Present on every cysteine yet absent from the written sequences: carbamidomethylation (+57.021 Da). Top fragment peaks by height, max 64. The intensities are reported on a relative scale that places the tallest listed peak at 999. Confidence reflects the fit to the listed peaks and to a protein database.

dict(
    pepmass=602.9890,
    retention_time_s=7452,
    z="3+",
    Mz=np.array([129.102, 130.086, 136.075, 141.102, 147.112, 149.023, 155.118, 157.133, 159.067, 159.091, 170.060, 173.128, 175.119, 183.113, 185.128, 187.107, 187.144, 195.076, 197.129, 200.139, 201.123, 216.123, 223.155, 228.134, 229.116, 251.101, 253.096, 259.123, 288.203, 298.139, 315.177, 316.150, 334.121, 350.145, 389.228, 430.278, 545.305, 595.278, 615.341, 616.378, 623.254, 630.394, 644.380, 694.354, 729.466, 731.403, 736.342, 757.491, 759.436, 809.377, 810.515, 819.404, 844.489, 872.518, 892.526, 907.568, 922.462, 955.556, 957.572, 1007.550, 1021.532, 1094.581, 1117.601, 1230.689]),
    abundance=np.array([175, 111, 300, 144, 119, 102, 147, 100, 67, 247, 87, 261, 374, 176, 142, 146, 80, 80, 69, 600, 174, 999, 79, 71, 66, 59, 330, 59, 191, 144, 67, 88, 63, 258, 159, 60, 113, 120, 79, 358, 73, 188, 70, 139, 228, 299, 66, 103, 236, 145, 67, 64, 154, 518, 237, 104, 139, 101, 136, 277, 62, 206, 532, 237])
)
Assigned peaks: 175.119 y1, 200.139 a2, 228.134 b2, 288.203 y2, 350.145 PDH internal, 545.305 y4, 731.403 y6, 736.342 PDHICL internal, 844.489 y7, 957.572 y8, 1117.601 y9, 1230.689 y10
Call: NIPDHICLLSVQEIR (prob. 99%)
Modifications: only the fixed ones
Chemical formula: C78H131N23O24S
Precursor error: -0.3 ppm
Intensity explained: 26%
Cleavages seen: 9 of 14
Measured neutral mass: 1805.945 Da

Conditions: In terms of species, the sample is from Schistosoma mansoni. Digestion of the proteins employed trypsin.